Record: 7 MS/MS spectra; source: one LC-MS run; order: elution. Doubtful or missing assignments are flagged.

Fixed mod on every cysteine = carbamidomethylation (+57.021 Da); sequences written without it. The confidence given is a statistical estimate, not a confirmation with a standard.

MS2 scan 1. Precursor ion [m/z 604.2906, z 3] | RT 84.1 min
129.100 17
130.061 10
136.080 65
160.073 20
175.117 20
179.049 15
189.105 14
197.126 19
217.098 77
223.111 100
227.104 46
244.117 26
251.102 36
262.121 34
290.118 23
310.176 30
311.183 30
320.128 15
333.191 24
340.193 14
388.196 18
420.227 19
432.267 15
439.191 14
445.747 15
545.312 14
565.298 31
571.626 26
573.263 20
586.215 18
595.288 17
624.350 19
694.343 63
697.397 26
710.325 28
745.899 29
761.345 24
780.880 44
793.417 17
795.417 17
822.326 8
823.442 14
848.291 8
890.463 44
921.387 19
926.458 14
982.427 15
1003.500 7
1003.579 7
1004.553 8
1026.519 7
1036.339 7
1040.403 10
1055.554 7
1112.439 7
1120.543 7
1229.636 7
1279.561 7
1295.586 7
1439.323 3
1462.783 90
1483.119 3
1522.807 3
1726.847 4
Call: SYS[+79.9663]FSRLPVEQYVR (0.50); alternatively SYSFS[+79.9663]RLPVEQYVR (0.50)
The site of the modification is ambiguous.
Fragment matches, taking the likeliest candidate:
129.100 17 unknown
130.061 10 unknown
136.080 65 unknown
160.073 20 unknown
175.117 20 y1
179.049 15 unknown
189.105 14 unknown
197.126 19 internal PV
217.098 77 unknown
223.111 100 a2
227.104 46 unknown
244.117 26 unknown
251.102 36 b2
262.121 34 unknown
290.118 23 unknown
310.176 30 unknown
311.183 30 unknown
320.128 15 b3-H3PO4
333.191 24 unknown
340.193 14 unknown
388.196 18 unknown
420.227 19 y3-NH3
432.267 15 unknown
439.191 14 unknown
445.747 15 y7++
545.312 14 unknown
565.298 31 y4
571.626 26 p-H3PO4+++
573.263 20 unknown
586.215 18 unknown
595.288 17 unknown
624.350 19 unknown
694.343 63 y5
697.397 26 y11++
710.325 28 b6-H3PO4
745.899 29 unknown
761.345 24 unknown
780.880 44 y12++
793.417 17 y6
795.417 17 unknown
822.326 8 unknown
823.442 14 unknown
848.291 8 unknown
890.463 44 y7
921.387 19 b7
926.458 14 unknown
982.427 15 unknown
1003.500 7 unknown
1003.579 7 unknown
1004.553 8 unknown
1026.519 7 unknown
1036.339 7 unknown
1040.403 10 unknown
1055.554 7 unknown
1112.439 7 unknown
1120.543 7 unknown
1229.636 7 unknown
1279.561 7 unknown
1295.586 7 unknown
1439.323 3 unknown
1462.783 90 y12-H3PO4
1483.119 3 unknown
1522.807 3 unknown
1726.847 4 unknown

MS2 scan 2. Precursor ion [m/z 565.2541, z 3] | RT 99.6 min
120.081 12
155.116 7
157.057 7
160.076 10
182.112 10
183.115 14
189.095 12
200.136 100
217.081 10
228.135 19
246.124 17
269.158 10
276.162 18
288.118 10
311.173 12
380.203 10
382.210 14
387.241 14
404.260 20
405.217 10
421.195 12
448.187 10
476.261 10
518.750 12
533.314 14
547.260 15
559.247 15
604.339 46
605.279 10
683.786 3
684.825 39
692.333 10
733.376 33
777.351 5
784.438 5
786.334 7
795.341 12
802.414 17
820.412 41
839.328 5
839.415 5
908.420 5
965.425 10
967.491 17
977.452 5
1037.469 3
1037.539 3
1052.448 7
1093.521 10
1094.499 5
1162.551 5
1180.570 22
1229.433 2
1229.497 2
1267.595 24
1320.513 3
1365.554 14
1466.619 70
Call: NLTSSGS[+79.9663]FSEAETRK (0.95)
Explained intensity: 68%
Fragment matches:
120.081 12 immonium F
155.116 7 unknown
157.057 7 unknown
160.076 10 unknown
182.112 10 unknown
183.115 14 unknown
189.095 12 unknown
200.136 100 a2
217.081 10 internal SE
228.135 19 b2
246.124 17 unknown
269.158 10 unknown
276.162 18 unknown
288.118 10 internal SEA
311.173 12 b3-H2O
380.203 10 unknown
382.210 14 unknown
387.241 14 y3-NH3
404.260 20 y3
405.217 10 unknown
421.195 12 unknown
448.187 10 unknown
476.261 10 unknown
518.750 12 y9-H3PO4++
533.314 14 y4
547.260 15 y10-H3PO4++
559.247 15 p-H2O+++
604.339 46 y5
605.279 10 unknown
683.786 3 unknown
684.825 39 y13-H3PO4++
692.333 10 unknown
733.376 33 y6
777.351 5 unknown
784.438 5 unknown
786.334 7 unknown
795.341 12 unknown
802.414 17 y7-H2O
820.412 41 y7
839.328 5 unknown
839.415 5 unknown
908.420 5 unknown
965.425 10 unknown
967.491 17 y8
977.452 5 unknown
1037.469 3 unknown
1037.539 3 unknown
1052.448 7 unknown
1093.521 10 y10-H3PO4
1094.499 5 unknown
1162.551 5 unknown
1180.570 22 y11-H3PO4
1229.433 2 unknown
1229.497 2 unknown
1267.595 24 y12-H3PO4
1320.513 3 unknown
1365.554 14 y12
1466.619 70 y13

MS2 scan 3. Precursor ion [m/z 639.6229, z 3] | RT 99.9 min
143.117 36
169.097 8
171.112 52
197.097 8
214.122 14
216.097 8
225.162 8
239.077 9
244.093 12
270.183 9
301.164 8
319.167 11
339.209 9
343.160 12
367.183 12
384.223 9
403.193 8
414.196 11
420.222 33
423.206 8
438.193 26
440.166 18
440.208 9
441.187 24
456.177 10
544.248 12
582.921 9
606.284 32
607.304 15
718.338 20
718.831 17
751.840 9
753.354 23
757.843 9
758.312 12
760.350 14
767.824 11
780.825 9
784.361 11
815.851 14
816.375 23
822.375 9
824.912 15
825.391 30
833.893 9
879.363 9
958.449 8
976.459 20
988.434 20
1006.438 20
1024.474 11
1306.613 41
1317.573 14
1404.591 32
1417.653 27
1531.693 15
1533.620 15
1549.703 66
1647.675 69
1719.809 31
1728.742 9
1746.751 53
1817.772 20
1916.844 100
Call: VAVNESGRPSS[+79.9663]FGETSGR (0.65); alternatively VAVNES[+79.9663]GRPSSFGETSGR (0.25); alternatively VAVNESGRPS[+79.9663]SFGETSGR (0.10)
The site of the modification is ambiguous.
Fragment matches, taking the likeliest candidate:
143.117 36 a2
169.097 8 unknown
171.112 52 b2
197.097 8 unknown
214.122 14 unknown
216.097 8 internal NE-CO
225.162 8 unknown
239.077 9 unknown
244.093 12 internal NE
270.183 9 b3
301.164 8 y3-H2O
319.167 11 y3
339.209 9 unknown
343.160 12 internal VNE
367.183 12 unknown
384.223 9 b4
403.193 8 y4-NH3
414.196 11 internal AVNE
420.222 33 y4
423.206 8 unknown
438.193 26 unknown
440.166 18 unknown
440.208 9 unknown
441.187 24 unknown
456.177 10 unknown
544.248 12 unknown
582.921 9 y16+++
606.284 32 y6
607.304 15 b12-H3PO4++
718.338 20 y14-H3PO4++
718.831 17 unknown
751.840 9 unknown
753.354 23 y7
757.843 9 unknown
758.312 12 y14-H2O++
760.350 14 unknown
767.824 11 unknown
780.825 9 unknown
784.361 11 unknown
815.851 14 unknown
816.375 23 unknown
822.375 9 y8-H3PO4
824.912 15 unknown
825.391 30 unknown
833.893 9 unknown
879.363 9 unknown
958.449 8 unknown
976.459 20 unknown
988.434 20 unknown
1006.438 20 unknown
1024.474 11 unknown
1306.613 41 y13-H3PO4
1317.573 14 y12
1404.591 32 y13
1417.653 27 unknown
1531.693 15 unknown
1533.620 15 y14
1549.703 66 y15-H3PO4
1647.675 69 y15
1719.809 31 y17-H3PO4
1728.742 9 y16-H2O
1746.751 53 y16
1817.772 20 y17
1916.844 100 p

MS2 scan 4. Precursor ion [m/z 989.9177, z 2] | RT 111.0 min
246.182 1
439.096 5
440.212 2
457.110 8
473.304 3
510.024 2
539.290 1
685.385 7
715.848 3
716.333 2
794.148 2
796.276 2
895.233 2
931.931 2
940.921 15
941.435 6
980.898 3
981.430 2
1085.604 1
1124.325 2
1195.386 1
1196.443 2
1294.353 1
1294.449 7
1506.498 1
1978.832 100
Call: HS[+79.9663]ESEEDTEAVPDAGVVK (0.40); alternatively HSES[+79.9663]EEDTEAVPDAGVVK (0.40); alternatively HSESEEDT[+79.9663]EAVPDAGVVK (0.10)
The site of the modification is ambiguous.
Fragment matches, taking the likeliest candidate:
246.182 1 y2
439.096 5 unknown
440.212 2 internal PDAGV
457.110 8 unknown
473.304 3 y5
510.024 2 unknown
539.290 1 unknown
685.385 7 y7
715.848 3 unknown
716.333 2 unknown
794.148 2 unknown
796.276 2 b7-H3PO4
895.233 2 unknown
931.931 2 unknown
940.921 15 p-H3PO4++
941.435 6 unknown
980.898 3 p-H2O++
981.430 2 unknown
1085.604 1 y11
1124.325 2 b9
1195.386 1 b10
1196.443 2 unknown
1294.353 1 unknown
1294.449 7 b11
1506.498 1 b13
1978.832 100 p

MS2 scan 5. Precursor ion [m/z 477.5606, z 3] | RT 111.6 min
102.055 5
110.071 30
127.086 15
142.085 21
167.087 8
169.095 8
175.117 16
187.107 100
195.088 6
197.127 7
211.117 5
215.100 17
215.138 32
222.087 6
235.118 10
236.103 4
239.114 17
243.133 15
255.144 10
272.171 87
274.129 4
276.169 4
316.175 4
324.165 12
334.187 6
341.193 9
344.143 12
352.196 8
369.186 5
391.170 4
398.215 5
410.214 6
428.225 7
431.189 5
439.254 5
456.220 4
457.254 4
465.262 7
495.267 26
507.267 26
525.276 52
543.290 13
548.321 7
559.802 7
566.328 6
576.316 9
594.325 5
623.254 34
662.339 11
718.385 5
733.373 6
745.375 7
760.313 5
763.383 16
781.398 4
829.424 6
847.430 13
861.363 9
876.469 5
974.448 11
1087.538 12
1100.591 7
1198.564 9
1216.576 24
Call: DVEIITHPSS[+79.9663]PR (0.95)
Explained intensity: 69% | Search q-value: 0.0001
Fragment matches:
102.055 5 immonium E
110.071 30 immonium H
127.086 15 unknown
142.085 21 unknown
167.087 8 unknown
169.095 8 unknown
175.117 16 y1
187.107 100 a2
195.088 6 unknown
197.127 7 internal IT-H2O
211.117 5 internal TH-CO
215.100 17 b2
215.138 32 internal IT
222.087 6 unknown
235.118 10 internal HP
236.103 4 unknown
239.114 17 internal TH
243.133 15 internal EI
255.144 10 y2-NH3
272.171 87 y2
274.129 4 unknown
276.169 4 unknown
316.175 4 unknown
324.165 12 unknown
334.187 6 internal ITH-H2O
341.193 9 y3-H3PO4
344.143 12 b3
352.196 8 internal ITH
369.186 5 unknown
391.170 4 unknown
398.215 5 unknown
410.214 6 unknown
428.225 7 y4-H3PO4
431.189 5 y7++
439.254 5 unknown
456.220 4 unknown
457.254 4 unknown
465.262 7 unknown
495.267 26 unknown
507.267 26 unknown
525.276 52 y5-H3PO4
543.290 13 unknown
548.321 7 unknown
559.802 7 y10-H3PO4++
566.328 6 unknown
576.316 9 unknown
594.325 5 unknown
623.254 34 y5
662.339 11 y6-H3PO4
718.385 5 unknown
733.373 6 unknown
745.375 7 unknown
760.313 5 y6
763.383 16 y7-H3PO4
781.398 4 unknown
829.424 6 unknown
847.430 13 unknown
861.363 9 y7
876.469 5 y8-H3PO4
974.448 11 y8
1087.538 12 y9
1100.591 7 unknown
1198.564 9 y10-H2O
1216.576 24 y10

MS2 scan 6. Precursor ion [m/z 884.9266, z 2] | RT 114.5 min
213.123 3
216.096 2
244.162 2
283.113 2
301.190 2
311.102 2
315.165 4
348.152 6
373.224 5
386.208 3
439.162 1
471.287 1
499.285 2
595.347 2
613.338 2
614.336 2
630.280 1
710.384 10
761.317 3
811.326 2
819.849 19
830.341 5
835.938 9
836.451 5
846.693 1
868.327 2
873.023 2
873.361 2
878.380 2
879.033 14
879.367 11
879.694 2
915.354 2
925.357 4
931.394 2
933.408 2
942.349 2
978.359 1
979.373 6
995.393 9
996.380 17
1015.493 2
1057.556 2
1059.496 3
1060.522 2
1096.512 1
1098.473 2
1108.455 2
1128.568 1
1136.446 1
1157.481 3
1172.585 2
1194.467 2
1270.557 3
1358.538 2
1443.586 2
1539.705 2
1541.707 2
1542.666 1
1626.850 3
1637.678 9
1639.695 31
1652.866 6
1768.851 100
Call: TNVALLSKDDATS[+79.9663]PTR (0.75); alternatively TNVALLSKDDAT[+79.9663]SPTR (0.10)
The site of the modification is ambiguous.
Fragment matches, taking the likeliest candidate:
213.123 3 unknown
216.096 2 b2
244.162 2 unknown
283.113 2 unknown
301.190 2 unknown
311.102 2 unknown
315.165 4 b3
348.152 6 unknown
373.224 5 y3
386.208 3 b4
439.162 1 unknown
471.287 1 unknown
499.285 2 b5
595.347 2 b6-NH3
613.338 2 unknown
614.336 2 y6-H3PO4
630.280 1 unknown
710.384 10 unknown
761.317 3 unknown
811.326 2 unknown
819.849 19 unknown
830.341 5 unknown
835.938 9 p-H3PO4++
836.451 5 unknown
846.693 1 unknown
868.327 2 unknown
873.023 2 unknown
873.361 2 unknown
878.380 2 unknown
879.033 14 unknown
879.367 11 unknown
879.694 2 unknown
915.354 2 unknown
925.357 4 unknown
931.394 2 unknown
933.408 2 unknown
942.349 2 y8
978.359 1 unknown
979.373 6 unknown
995.393 9 unknown
996.380 17 unknown
1015.493 2 unknown
1057.556 2 b10
1059.496 3 y10-H3PO4
1060.522 2 unknown
1096.512 1 unknown
1098.473 2 unknown
1108.455 2 unknown
1128.568 1 b11
1136.446 1 unknown
1157.481 3 y10
1172.585 2 y11-H3PO4
1194.467 2 unknown
1270.557 3 y11
1358.538 2 unknown
1443.586 2 unknown
1539.705 2 unknown
1541.707 2 unknown
1542.666 1 unknown
1626.850 3 unknown
1637.678 9 unknown
1639.695 31 unknown
1652.866 6 unknown
1768.851 100 p

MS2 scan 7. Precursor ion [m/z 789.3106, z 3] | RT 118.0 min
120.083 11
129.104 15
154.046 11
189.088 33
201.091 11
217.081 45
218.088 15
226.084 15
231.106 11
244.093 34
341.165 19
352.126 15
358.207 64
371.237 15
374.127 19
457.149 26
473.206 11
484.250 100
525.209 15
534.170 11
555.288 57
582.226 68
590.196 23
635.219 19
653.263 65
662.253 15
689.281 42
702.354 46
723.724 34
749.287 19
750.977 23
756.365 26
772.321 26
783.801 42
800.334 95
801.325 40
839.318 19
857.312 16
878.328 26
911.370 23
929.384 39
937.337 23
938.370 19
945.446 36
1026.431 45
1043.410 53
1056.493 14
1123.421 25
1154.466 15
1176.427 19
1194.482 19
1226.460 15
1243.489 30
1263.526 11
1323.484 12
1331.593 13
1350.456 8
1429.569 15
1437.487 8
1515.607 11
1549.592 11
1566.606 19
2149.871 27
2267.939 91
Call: SESGGGDVTM[+15.9949]GEAENEFAGS[+79.9663]PNK (0.99)
Explained intensity: 65% | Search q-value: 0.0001
Fragment matches:
120.083 11 immonium F
129.104 15 unknown
154.046 11 unknown
189.088 33 a2
201.091 11 unknown
217.081 45 b2
218.088 15 unknown
226.084 15 internal EN-H2O
231.106 11 unknown
244.093 34 internal EN
341.165 19 unknown
352.126 15 unknown
358.207 64 y3
371.237 15 unknown
374.127 19 unknown
457.149 26 unknown
473.206 11 unknown
484.250 100 y5-H3PO4
525.209 15 y4
534.170 11 unknown
555.288 57 y6-H3PO4
582.226 68 y5
590.196 23 b7
635.219 19 unknown
653.263 65 y6
662.253 15 unknown
689.281 42 b8
702.354 46 y7-H3PO4
723.724 34 unknown
749.287 19 unknown
750.977 23 unknown
756.365 26 unknown
772.321 26 b9-H2O
783.801 42 unknown
800.334 95 y7
801.325 40 unknown
839.318 19 y15++
857.312 16 unknown
878.328 26 unknown
911.370 23 y8-H2O
929.384 39 y8
937.337 23 unknown
938.370 19 unknown
945.446 36 y9-H3PO4
1026.431 45 y21-H3PO4++
1043.410 53 y9
1056.493 14 unknown
1123.421 25 b12
1154.466 15 y10-H2O
1176.427 19 b13-H2O
1194.482 19 b13
1226.460 15 y11-NH3
1243.489 30 y11
1263.526 11 unknown
1323.484 12 b14
1331.593 13 y13-H3PO4
1350.456 8 unknown
1429.569 15 y13
1437.487 8 unknown
1515.607 11 unknown
1549.592 11 unknown
1566.606 19 b16
2149.871 27 y21
2267.939 91 unknown

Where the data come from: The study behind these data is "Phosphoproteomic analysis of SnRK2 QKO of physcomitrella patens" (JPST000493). The study looks for phosphoproteins that act downstream of SnRK2 protein kinases in abscisic acid (ABA) signalling in the moss Physcomitrella patens. Phosphoproteomes of a SnRK2 quadruple knockout mutant were measured by label-free LC-MS/MS, presumably alongside wild type. Enzyme used for proteolysis: trypsin. The experiment used TripleTOF 5600 as its mass spectrometer.